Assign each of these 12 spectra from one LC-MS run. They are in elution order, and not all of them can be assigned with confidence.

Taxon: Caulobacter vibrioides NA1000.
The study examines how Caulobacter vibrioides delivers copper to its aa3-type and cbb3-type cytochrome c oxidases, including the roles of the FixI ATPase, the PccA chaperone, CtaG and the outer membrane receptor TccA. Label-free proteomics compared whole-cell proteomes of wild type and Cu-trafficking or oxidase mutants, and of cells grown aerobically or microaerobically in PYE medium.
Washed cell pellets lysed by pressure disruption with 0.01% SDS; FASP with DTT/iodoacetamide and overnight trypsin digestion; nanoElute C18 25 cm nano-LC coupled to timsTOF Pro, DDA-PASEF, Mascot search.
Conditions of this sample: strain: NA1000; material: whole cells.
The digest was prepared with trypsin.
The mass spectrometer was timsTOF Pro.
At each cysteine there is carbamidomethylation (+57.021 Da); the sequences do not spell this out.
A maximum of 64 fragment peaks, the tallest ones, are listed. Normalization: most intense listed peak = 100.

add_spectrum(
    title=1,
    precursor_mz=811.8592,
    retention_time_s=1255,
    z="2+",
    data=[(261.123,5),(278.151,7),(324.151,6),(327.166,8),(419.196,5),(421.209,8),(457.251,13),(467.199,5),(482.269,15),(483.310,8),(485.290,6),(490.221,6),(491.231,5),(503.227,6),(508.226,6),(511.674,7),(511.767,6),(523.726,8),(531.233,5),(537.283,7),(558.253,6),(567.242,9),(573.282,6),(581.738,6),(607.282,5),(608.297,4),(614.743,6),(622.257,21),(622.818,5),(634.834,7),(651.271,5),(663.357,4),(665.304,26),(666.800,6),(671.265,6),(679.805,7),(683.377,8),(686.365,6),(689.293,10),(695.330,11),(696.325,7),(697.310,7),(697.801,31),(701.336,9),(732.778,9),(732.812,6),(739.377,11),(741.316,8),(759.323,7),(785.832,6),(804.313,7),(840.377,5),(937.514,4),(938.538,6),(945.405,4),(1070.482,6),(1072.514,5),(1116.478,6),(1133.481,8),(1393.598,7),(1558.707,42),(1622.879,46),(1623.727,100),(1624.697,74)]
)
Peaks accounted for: 327.17 b4, 490.22 b5, 508.23 y4, 523.73 y8++, 558.25 b10++, 567.24 y9++, 622.26 y5, 651.27 b12-H2O++, 665.30 y11-CH4SO++, 697.31 y11++, 732.81 y12++, 741.32 y6-H2O, 759.32 y6, 945.41 y7, 1133.48 y9, 1393.60 y11
Ranked matches: {"SAAPYSTWHNGM[Oxidation]ER": "99%"}
Chemical formula: C69H99N21O23S; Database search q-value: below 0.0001; Precursor neutral mass: 1621.704 Da

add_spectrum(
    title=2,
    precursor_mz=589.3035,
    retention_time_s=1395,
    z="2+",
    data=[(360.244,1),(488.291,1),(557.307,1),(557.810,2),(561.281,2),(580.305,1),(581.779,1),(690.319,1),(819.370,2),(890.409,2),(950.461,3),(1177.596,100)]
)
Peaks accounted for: 488.29 y4, 561.28 b5, 580.31 prec-H2O++, 690.32 b6, 819.37 b7, 890.41 b8, 950.46 y8
Ranked matches: {"ARDFAEEAIR": "45%", "ARDFAEEALR": "45%"}
Precursor neutral mass: 1176.592 Da

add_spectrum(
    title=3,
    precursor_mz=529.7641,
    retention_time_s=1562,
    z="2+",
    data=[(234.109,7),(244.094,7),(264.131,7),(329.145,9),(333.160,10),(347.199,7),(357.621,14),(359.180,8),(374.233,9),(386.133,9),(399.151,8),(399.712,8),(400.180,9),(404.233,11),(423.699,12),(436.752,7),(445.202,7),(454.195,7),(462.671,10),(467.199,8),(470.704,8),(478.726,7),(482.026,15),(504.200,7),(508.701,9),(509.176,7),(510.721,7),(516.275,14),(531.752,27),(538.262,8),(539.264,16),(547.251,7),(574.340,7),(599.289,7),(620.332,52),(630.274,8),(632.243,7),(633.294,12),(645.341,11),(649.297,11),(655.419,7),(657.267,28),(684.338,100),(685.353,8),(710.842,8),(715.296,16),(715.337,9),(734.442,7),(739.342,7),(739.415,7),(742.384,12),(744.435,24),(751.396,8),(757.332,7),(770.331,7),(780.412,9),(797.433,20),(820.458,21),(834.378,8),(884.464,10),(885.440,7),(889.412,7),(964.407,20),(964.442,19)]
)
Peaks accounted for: 234.11 a3, 244.09 b3-H2O, 684.34 y6, 770.33 b7, 797.43 y7, 820.46 y8-CH4SO, 884.46 y8
Ranked matches: {"SSSIFM[Oxidation]TAAK": "90%"}
Chemical formula: C45H75N11O16S; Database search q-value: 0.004; Precursor neutral mass: 1057.514 Da

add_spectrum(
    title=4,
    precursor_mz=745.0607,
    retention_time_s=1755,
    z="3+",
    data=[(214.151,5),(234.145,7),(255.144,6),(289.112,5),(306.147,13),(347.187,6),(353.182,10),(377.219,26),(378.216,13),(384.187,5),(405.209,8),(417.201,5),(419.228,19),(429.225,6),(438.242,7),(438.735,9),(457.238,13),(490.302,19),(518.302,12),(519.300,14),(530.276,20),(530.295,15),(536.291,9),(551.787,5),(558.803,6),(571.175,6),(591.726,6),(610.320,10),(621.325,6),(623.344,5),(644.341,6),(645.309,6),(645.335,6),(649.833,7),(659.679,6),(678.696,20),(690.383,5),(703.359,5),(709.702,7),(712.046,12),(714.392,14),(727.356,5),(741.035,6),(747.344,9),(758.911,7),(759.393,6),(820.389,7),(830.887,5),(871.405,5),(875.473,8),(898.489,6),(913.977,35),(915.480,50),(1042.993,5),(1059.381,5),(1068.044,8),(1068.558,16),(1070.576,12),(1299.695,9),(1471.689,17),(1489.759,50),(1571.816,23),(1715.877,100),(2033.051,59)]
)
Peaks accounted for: 306.15 int(TGF), 377.22 a4, 405.21 b4, 419.23 int(TGFL), 429.23 y7-H2O++, 490.30 a5, 518.30 b5, 536.29 y9++, 621.33 b13-H2O++, 644.34 b7-H2O, 714.39 y12++, 875.47 y7, 1299.70 y11, 1571.82 y14, 1715.88 y16, 2033.05 y19
Ranked matches: {"VTGFLGSGSKPMPVSEKEVQR": "90%"}
Chemical formula: C97H161N27O31S; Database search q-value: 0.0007; Precursor neutral mass: 2232.160 Da

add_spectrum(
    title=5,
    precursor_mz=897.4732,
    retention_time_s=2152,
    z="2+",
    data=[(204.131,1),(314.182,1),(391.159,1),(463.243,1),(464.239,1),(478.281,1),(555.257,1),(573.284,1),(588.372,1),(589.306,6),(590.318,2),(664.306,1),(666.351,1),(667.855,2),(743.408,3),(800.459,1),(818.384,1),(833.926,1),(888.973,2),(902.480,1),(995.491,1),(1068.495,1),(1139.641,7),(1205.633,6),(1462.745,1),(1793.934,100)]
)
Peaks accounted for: 204.13 y2, 314.18 y3-H2O, 463.24 b9-H2O++, 589.31 b5, 666.35 b12++, 995.49 y9, 1205.63 y11, 1462.75 b13, 1793.93 prec
Ranked matches: {"KQFGQPIGSFQLMQGK": "90%"}
Chemical formula: C81H128N22O22S; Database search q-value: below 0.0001; Precursor neutral mass: 1792.932 Da

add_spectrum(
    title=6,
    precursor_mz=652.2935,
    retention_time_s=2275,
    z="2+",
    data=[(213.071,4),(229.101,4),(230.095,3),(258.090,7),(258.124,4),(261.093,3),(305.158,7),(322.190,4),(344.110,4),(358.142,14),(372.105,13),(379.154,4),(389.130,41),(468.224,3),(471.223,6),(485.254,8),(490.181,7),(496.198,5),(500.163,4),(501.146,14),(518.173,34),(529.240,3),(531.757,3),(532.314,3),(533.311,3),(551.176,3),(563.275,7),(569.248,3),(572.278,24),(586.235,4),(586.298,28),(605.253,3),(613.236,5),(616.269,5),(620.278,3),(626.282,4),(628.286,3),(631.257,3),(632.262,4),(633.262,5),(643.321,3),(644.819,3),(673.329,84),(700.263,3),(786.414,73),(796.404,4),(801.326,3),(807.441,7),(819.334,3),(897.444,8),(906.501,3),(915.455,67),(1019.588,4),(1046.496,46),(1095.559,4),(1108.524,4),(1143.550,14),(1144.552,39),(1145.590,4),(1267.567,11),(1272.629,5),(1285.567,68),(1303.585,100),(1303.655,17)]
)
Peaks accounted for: 229.10 int(PM), 230.10 a2, 258.09 b2, 305.16 y2-NH3, 322.19 y2, 358.14 int(PME), 389.13 b3, 468.22 y3-NH3, 485.25 y3, 490.18 a4, 500.16 b4-H2O, 518.17 b4, 563.28 y9-H2O++, 572.28 y9++, 586.30 y4, 631.26 b5, 673.33 y5, 786.41 y6, 801.33 b7-H2O, 819.33 b7, 897.44 y7-H2O, 915.46 y7, 1046.50 y8, 1143.55 y9, 1303.59 prec
Ranked matches: {"CPMELSTYFR": "99%"}
Chemical formula: C57H86N14O17S2; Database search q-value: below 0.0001; Precursor neutral mass: 1302.572 Da

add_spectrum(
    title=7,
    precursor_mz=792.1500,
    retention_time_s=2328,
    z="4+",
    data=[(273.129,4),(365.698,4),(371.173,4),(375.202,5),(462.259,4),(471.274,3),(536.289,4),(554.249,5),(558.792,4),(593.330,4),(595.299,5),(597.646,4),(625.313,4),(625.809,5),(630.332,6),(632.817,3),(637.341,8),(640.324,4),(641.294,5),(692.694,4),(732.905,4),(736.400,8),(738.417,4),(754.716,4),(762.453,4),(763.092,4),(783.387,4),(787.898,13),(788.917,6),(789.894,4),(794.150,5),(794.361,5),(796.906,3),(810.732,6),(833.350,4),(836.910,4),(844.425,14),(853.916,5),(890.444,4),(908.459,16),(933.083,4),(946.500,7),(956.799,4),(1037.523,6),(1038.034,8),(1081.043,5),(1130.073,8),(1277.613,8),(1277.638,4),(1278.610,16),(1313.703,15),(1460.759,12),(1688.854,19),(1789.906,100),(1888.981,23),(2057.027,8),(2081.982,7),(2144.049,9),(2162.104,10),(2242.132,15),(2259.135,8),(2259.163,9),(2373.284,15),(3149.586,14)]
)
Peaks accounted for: 462.26 y9-NH3++, 536.29 y10++, 630.33 y17+++, 637.34 b5, 736.40 b6, 787.90 y14++, 810.73 y23+++, 844.43 b16-H2O++, 890.44 b8-H2O, 908.46 b8, 1037.52 y19++, 1081.04 y20++, 1277.61 b12, 1313.70 y12, 1460.76 y13, 1688.85 y15, 1789.91 y16, 1888.98 y17, 2057.03 y19-NH3, 2144.05 y20-NH3
Ranked matches: {"IKYTMVGDPSGQVTNNFEIMRPGVGLADR": "90%"}
Chemical formula: C137H221N39O43S2; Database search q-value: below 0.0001; Precursor neutral mass: 3164.571 Da

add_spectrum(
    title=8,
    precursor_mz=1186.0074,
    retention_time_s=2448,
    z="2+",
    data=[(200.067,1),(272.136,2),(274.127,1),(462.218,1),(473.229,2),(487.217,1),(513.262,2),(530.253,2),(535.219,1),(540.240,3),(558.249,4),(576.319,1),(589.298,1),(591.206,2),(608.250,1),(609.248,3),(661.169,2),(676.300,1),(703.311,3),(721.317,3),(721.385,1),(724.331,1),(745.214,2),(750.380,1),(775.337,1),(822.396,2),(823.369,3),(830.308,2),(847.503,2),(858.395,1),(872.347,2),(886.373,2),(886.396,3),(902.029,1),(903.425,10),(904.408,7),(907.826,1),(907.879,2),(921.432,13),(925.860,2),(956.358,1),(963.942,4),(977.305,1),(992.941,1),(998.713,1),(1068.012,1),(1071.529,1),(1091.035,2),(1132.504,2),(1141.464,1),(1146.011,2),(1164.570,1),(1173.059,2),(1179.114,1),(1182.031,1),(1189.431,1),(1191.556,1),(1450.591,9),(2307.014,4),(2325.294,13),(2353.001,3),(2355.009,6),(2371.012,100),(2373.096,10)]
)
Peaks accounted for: 272.14 y2-NH3, 540.24 b6-H2O, 558.25 b6, 608.25 y5, 703.31 b7-H2O, 721.32 b7, 775.34 y13++, 903.43 b9-H2O, 904.41 b9-NH3, 921.43 b9, 963.94 y16++, 1071.53 b11-H2O, 1450.59 y12, 2371.01 prec
Ranked matches: {"GDNTGIYTVPAGCYFFM[Oxidation]GDNR": "90%"}
Chemical formula: C103H147N27O34S2; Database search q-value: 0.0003; Precursor neutral mass: 2370.000 Da

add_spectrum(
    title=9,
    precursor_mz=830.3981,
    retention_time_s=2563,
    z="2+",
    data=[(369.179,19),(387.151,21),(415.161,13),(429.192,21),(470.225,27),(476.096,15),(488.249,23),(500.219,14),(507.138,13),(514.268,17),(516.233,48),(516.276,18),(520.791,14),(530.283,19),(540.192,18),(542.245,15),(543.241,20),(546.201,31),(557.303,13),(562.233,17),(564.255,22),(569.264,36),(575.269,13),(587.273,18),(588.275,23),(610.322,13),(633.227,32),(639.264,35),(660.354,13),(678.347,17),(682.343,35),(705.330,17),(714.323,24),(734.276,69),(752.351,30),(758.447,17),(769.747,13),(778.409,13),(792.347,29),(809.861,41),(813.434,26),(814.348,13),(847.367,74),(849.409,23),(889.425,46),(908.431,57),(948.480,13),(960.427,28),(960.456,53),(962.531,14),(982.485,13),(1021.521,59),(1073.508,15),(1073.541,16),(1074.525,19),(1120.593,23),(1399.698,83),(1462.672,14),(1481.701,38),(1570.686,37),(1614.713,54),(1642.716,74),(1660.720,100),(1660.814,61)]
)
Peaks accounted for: 470.23 y4-H2O, 540.19 b4, 575.27 y5, 639.26 b5, 752.35 b6, 792.35 b7-NH3, 908.43 y8, 1021.52 y9, 1120.59 y10
Ranked matches: {"NFMM[Oxidation]VIGLYSEDPK": "80%", "NFM[Oxidation]MVIGLYSEDPK": "10%"}
Precursor neutral mass: 1658.782 Da

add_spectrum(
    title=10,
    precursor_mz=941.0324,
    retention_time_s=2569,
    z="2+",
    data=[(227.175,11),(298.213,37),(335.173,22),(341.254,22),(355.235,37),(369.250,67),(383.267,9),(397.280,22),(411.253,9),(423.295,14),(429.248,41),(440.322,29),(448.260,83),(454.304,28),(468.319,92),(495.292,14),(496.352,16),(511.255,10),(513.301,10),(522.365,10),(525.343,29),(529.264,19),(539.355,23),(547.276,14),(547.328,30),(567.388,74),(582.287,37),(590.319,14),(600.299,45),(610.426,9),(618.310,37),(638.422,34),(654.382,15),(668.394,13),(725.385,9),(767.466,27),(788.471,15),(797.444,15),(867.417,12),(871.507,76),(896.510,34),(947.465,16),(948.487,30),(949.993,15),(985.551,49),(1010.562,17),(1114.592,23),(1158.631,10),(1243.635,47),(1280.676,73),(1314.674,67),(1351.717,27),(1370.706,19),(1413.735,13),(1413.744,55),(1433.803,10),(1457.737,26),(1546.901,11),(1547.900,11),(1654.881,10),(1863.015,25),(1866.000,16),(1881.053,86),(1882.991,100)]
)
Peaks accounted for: 227.18 b2, 298.21 b3, 335.17 y3, 341.25 a4, 355.24 int(LAAV), 369.25 b4, 440.32 a5, 448.26 y4, 468.32 b5, 547.33 y5, 567.39 b6, 610.43 a7, 638.42 b7, 767.47 b8, 871.51 y8, 896.51 b9, 985.55 y9, 1010.56 b10, 1114.59 y10, 1243.64 y11, 1314.67 y12, 1413.74 y13, 1433.80 b14, 1654.88 y16, 1881.05 prec
Ranked matches: {"LLAAVVAEENPNLVLMGK": "99%"}
Chemical formula: C84H145N21O25S; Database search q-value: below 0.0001; Precursor neutral mass: 1880.050 Da
Probable second peptide in the scan: VGIGVSPDPLPEEGLFTR, charge 2, m/z 942.00; its peaks: 513.30 b6, 725.39 b8, 1370.71 y12, 1457.74 y13

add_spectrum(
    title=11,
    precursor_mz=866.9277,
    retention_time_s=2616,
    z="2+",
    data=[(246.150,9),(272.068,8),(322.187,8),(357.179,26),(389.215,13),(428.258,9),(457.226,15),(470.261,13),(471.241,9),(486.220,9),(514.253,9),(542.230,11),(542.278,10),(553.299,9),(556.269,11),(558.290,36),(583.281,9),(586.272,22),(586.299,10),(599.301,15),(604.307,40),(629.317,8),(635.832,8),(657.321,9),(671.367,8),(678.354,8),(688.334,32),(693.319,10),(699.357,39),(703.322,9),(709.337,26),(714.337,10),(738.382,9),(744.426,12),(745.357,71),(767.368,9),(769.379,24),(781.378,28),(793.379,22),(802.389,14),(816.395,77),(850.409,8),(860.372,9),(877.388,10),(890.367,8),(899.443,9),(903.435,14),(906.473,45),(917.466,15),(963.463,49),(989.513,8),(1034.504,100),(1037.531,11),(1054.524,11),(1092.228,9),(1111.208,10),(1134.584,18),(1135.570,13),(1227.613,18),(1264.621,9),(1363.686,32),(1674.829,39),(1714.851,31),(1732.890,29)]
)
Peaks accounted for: 457.23 b4, 586.27 b5, 688.33 y7, 699.36 b6, 745.36 y8, 816.40 y9, 899.44 b8-H2O, 917.47 b8, 963.46 y10, 1034.50 y11
Ranked matches: {"DIIDEIAFAGDNAAAAR": "90%"}
Chemical formula: C74H117N21O27; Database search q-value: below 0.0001; Precursor neutral mass: 1731.841 Da
Probable second peptide in the scan: LENLEVEIDDLQFR, charge 2, m/z 866.94; its peaks: 322.19 y2, 357.18 b3, 470.26 b4, 599.30 b5, 678.35 y5, 793.38 y6, 906.47 y7, 1134.58 y9

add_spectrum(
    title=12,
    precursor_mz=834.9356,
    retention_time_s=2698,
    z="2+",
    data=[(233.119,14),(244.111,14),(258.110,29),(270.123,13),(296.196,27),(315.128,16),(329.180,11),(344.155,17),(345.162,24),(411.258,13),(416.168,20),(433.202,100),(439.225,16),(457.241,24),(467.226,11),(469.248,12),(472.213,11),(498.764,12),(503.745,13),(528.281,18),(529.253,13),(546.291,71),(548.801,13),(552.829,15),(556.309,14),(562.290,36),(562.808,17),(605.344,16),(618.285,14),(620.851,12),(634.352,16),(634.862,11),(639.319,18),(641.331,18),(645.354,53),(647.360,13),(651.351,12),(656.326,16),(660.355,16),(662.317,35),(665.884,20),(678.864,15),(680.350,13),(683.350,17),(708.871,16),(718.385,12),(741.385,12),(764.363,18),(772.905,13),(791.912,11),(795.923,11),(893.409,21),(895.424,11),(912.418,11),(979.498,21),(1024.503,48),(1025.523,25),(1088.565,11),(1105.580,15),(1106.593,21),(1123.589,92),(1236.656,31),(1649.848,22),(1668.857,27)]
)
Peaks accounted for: 258.11 y3-NH3, 315.13 y4-NH3, 329.18 int(LTGG), 344.16 int(TGGQ), 433.20 y5, 467.23 int(TLHD), 503.75 b9-H2O++, 528.28 y6-H2O, 529.25 y6-NH3, 546.29 y6, 562.29 b10++, 645.35 y7, 660.36 b12-H2O++, 764.36 b7, 893.41 b8-H2O, 1024.50 b9, 1123.59 b10, 1236.66 b11, 1668.86 prec
Ranked matches: {"EPTLHDAFIVLTGGQA": "90%"}
Chemical formula: C75H117N19O24; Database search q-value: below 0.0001; Precursor neutral mass: 1667.857 Da